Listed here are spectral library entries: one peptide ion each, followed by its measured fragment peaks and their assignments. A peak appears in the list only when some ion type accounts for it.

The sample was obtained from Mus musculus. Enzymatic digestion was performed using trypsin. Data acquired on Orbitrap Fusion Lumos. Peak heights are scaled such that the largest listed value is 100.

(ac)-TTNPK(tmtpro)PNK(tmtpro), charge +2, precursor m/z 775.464
227.102	2	b2-18
305.214	6	whole tag
341.146	1	b3-18
451.319	4	y1
502.367	1	internal PK(tmtpro)-28
530.362	2	internal PK(tmtpro)
644.403	1	y3-18
653.408	1	y6(2+)
662.415	15	y3
695.418	100	y7-17(2+)
860.513	2	a5
888.509	5	b5
1094.715	4	y4
1191.769	7	y5
How sure: 99%

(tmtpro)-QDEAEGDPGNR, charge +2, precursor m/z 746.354
175.118	5	y1
269.123	2	internal PGN
272.134	1	y2-17
305.214	1	whole tag
405.278	1	a1
425.225	1	y4-18
426.208	7	y4-17
433.272	3	b1
443.235	100	y4
548.298	5	b2
615.284	1	y6
677.341	4	b3
748.378	3	b4
815.365	1	y8
877.420	3	b5
944.404	3	y9
1031.458	1	b7-18
1049.468	25	b7
How sure: 99%